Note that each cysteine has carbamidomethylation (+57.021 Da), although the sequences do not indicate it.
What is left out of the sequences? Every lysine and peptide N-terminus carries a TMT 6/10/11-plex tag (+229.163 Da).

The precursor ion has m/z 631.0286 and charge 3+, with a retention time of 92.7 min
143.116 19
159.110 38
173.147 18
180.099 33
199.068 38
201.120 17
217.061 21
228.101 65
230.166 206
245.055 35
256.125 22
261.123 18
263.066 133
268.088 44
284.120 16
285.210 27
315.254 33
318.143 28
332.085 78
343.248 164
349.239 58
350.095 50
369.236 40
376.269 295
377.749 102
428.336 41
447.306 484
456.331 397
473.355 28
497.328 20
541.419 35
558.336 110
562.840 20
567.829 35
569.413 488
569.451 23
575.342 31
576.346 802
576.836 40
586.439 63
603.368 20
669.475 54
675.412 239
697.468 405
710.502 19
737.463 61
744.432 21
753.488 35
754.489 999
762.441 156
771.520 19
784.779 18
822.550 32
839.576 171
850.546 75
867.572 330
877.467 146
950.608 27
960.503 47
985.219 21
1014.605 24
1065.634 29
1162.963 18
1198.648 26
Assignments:
376.269	y1 +K
447.306	y2 +A
576.346	y3 +E
675.412	y4 +V
762.441	y5 +S
877.467	y6 +D
343.248	b1 +L
456.331	b2 +L
569.413	b3 +L
697.468	b4 +Q
754.489	b5 +G
867.572	b6 +L
1014.605	b7 +M[Oxidation]
558.336	y3-H2O
744.432	y5-H2O
960.503	y7-CH4SO
737.463	b5-NH3
850.546	b6-NH3
950.608	b7-CH4SO
1065.634	b8-CH4SO
1198.648	b9-H2O
315.254	a1
428.336	a2
541.419	a3
669.475	a4
839.576	a6
261.123	internal-LM[Oxidation]
263.066	internal-M[Oxidation]D
318.143	internal-GLM[Oxidation]
332.085	internal-M[Oxidation]DS-H2O
350.095	internal-M[Oxidation]DS
230.166	tag ion
First choice: LLLQGLM[Oxidation]DSVEAK (confidence 0.99)
Modified residues: oxidation on M7
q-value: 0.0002
Species: Mus musculus
Order not fixed by the main ion series: none

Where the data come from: The origin of the sample is Mus musculus. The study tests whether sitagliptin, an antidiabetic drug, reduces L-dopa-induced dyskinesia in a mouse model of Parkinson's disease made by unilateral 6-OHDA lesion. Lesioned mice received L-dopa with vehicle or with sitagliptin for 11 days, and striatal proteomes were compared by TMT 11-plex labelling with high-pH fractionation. Recorded for this sample: run type: fraction series; material: striatum; mixed conditions: vehicle + L-dopa and sitagliptin + L-dopa; fraction: fraction 03. Protein digestion was performed with trypsin. Spectra were acquired by HCD fragmentation; the instrument was Orbitrap Exploris 240.